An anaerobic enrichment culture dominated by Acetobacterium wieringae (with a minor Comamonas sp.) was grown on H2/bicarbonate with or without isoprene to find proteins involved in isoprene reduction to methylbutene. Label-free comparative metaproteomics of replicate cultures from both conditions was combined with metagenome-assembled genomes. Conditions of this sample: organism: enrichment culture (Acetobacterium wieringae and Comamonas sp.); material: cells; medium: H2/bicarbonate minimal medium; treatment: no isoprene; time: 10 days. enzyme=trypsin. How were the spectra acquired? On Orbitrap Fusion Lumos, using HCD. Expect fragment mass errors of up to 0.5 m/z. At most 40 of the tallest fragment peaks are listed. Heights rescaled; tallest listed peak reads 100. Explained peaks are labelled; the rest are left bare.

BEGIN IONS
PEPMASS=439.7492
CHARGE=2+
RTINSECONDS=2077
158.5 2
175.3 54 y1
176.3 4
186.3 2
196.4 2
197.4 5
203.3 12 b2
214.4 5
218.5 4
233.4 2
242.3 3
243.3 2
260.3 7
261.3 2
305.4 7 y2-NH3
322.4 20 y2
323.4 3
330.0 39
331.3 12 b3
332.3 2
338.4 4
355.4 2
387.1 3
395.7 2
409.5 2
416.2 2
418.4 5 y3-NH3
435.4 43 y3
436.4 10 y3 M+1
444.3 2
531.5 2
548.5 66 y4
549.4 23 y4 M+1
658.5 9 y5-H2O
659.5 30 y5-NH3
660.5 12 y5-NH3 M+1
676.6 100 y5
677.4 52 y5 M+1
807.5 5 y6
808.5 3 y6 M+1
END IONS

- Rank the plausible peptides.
  AMQILFR - 0.99

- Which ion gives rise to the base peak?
  m/z 676.6 is labelled y5, which refers to the last 5 residues (QILFR), charge 1+.

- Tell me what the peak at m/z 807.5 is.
  The ion y6 gives the peak at m/z 807.5; it corresponds to the last 6 residues (MQILFR), charge 1+.

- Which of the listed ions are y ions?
  y1, y2, y3, y4, y5 and y6.